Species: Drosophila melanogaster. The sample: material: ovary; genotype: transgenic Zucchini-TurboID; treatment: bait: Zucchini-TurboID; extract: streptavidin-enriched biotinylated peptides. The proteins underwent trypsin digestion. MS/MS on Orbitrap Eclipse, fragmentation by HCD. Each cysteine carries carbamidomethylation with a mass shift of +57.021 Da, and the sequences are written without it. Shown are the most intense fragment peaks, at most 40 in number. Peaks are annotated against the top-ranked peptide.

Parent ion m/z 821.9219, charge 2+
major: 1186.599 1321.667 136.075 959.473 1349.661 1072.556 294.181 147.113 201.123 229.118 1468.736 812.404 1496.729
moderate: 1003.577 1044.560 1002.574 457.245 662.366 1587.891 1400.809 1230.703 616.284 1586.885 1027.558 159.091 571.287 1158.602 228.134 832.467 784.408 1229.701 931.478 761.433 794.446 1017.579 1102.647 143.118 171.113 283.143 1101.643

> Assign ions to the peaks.
147.11 = y1 | 294.18 = y2 | 457.25 = y3 | 571.29 = y4 | 1027.56 = y8 | 616.28 = b5 | 812.40 = b7 | 959.47 = b8 | 1072.56 = b9 | 1186.60 = b10 | 1349.66 = b11 | 1496.73 = b12 | 784.41 = a7 | 931.48 = a8 | 1044.56 = a9 | 1158.60 = a10 | 1321.67 = a11 | 1468.74 = a12 | 228.13 = int LN | 136.08 = Y immonium

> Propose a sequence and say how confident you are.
{"(pyro)-QNSFRPVFLNYFK": "99%"}
Further peaks fit a co-eluting peptide: VEAGSTCAVWGLGAVGLAVGLGCKK/3 at m/z 820.76, with 229.12 = b2 | 662.37 = y6 | 761.43 = y7 | 832.47 = y8 | 1002.57 = y10 | 1101.64 = y11 | 1229.70 = y13